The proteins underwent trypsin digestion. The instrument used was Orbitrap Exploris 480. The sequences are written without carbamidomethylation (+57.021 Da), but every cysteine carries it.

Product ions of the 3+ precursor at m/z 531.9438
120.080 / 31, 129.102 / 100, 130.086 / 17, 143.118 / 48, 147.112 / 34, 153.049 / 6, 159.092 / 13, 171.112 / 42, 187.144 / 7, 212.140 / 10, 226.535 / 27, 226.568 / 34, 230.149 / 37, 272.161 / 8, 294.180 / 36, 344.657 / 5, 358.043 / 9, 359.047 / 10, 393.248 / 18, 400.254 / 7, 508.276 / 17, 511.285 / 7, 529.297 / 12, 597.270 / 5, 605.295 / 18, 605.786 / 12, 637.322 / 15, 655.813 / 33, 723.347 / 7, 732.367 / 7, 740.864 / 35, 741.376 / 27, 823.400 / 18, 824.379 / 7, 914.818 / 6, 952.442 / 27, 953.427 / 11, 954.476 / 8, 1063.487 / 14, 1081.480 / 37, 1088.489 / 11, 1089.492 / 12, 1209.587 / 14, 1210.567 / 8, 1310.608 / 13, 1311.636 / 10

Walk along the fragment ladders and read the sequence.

Charge 3+ and m/z 531.9438 put the neutral mass of the precursor at 1592.810 Da.

Stepping through the y ions from the C-terminus, beginning from water plus a proton (19.018):
y1 147.112: +128.094 = K
y2 294.180: +147.068 = F
y3 393.248: +99.068 = V
y4 508.276: +115.028 = D
y5 637.322: +129.046 = E
y6 823.400: +186.078 = W
y7 952.442: +129.042 = E
y8 1081.480: +129.038 = E
y9 1209.587: +128.107 = K
How far from the last y ion to MH+? 384.23 = a gap, not read here

Together the steps give {384.23}KEEWEDVFK, with each open stretch written as its mass.

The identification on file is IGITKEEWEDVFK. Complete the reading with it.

Gap 384.23 -> IGIT (384.237)
Calculated mass 1592.809 Da; observed 1592.810 Da.

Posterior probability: 99%
Assignments: y1+ = 147.112; y2+ = 294.180; y3+ = 393.248; y4+ = 508.276; y5+ = 637.322; y6+ = 823.400; y7+ = 952.442; y8+ = 1081.480; y9+ = 1209.587; y9++ = 605.295; y10+ = 1310.608; y10++ = 655.813; y12++ = 740.864; b2+ = 171.112; y1-H2O+ = 129.102; y1-NH3+ = 130.086; y8-H2O+ = 1063.487; y12-NH3++ = 732.367; a2+ = 143.118; int TK-H2O = 212.140; int TK = 230.149; int GIT = 272.161; int GITK = 400.254; immonium F = 120.080; immonium W = 159.092